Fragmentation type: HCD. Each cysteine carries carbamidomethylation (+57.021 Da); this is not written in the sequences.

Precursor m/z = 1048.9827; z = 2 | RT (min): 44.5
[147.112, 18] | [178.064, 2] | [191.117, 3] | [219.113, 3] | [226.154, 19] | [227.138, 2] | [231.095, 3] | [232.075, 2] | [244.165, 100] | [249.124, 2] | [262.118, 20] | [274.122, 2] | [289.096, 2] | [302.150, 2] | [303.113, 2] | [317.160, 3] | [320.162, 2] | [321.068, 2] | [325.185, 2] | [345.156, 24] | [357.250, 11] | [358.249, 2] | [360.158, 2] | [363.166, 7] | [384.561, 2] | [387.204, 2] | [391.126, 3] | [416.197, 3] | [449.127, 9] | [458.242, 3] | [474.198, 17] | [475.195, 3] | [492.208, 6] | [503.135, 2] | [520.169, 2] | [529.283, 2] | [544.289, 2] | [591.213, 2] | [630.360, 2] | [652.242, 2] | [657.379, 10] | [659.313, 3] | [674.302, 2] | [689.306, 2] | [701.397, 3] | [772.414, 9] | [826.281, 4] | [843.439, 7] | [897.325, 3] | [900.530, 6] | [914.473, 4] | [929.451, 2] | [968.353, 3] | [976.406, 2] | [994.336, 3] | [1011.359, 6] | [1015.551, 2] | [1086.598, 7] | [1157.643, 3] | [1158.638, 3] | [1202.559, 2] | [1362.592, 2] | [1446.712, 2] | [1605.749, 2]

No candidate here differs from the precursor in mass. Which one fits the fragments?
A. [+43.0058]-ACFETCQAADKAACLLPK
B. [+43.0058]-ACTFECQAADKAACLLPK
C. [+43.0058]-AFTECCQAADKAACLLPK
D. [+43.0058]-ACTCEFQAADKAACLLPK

Best fit: C
Number of matched b and y ions: 11 for A, 11 for B, 15 for C and 10 for D.

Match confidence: 99%
Explained peaks: 147.112: y1 +K; 244.165: y2 +P; 357.250: y3 +L; 630.360: y5 +CL; 701.397: y6 +A; 900.530: y8 +KA; 1015.551: y9 +D; 1086.598: y10 +A; 1157.643: y11 +A; 1605.749: y14 +CCQ; 262.118: b2 +[+43.0058]-AF; 363.166: b3 +T; 492.208: b4 +E; 652.242: b5 +C; 1011.359: b8 +CQA; 226.154: y2-H2O; 227.138: y2-NH3; 345.156: b3-H2O; 474.198: b4-H2O; 994.336: b8-NH3; 231.095: int(TE); 232.075: int(AC); 249.124: int(FT); 274.122: int(CL); 289.096: int(CQ); 303.113: int(AAC); 321.068: int(CC); 387.204: int(CLL); 391.126: int(TEC); 416.197: int(AACL); 449.127: int(CCQ); 458.242: int(ACLL); 1158.638: y11 iso1